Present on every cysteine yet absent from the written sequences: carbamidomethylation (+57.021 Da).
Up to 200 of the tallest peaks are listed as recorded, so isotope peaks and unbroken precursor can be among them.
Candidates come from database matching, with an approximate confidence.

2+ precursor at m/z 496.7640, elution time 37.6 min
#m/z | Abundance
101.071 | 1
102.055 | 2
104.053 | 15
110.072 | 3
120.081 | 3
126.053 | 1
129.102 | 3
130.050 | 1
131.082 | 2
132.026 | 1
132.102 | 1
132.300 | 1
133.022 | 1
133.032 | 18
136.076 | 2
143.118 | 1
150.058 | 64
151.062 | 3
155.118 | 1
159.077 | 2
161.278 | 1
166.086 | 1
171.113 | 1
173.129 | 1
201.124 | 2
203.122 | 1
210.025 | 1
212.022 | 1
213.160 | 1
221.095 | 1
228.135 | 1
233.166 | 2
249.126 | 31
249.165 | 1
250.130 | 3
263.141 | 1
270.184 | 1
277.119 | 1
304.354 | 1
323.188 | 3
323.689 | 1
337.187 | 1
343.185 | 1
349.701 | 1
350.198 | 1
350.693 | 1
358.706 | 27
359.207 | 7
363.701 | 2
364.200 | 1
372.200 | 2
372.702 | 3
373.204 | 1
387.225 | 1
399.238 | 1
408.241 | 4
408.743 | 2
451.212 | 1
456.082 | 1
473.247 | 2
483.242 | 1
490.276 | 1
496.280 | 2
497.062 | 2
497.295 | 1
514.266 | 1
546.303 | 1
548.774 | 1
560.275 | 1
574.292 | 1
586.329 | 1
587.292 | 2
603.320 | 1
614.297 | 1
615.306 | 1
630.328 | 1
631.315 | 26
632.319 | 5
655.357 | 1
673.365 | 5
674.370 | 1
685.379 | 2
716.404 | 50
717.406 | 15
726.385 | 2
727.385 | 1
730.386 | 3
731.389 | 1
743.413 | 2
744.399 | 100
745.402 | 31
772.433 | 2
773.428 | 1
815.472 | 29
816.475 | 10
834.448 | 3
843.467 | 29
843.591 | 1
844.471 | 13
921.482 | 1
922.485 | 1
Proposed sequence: ASGRTTGIVM
Posterior probability: 0.99
Molecular formula: C40H73N13O14S | Precursor mass error: +1.4 ppm | Share of listed intensity explained: 77% | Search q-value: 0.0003 | Observed mass: 991.513 Da | Order not shown by the fragments: G3-R4
Labelled peaks: y1 150.058, y2 249.126, y8 834.448, y9 921.482, b2 159.077, b4 372.200, b5 473.247, b6 574.292, b7 631.315, b8 744.399, b8^2 372.702, b9 843.467, y6-H2O 603.320, b8-H2O 726.385, b8-H2O^2 363.701, a2 131.082, a6 546.303, a8 716.404, a9 815.472, GI-CO internal 143.118, GI internal 171.113, IV internal 213.160, immonium M 104.053, y1 isotope 151.062, y2 isotope 250.130, b8-H2O^2 isotope 364.200, b8^2 isotope 373.204, b7 isotope 632.319, a8 isotope 717.406, b8-H2O isotope 727.385, b8 isotope 745.402, a9 isotope 816.475, b9 isotope 844.471, y9 isotope 922.485

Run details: The sample was obtained from Homo sapiens. Digested with chymotrypsin. Instrument used: Q Exactive Plus. Fragmentation used: HCD.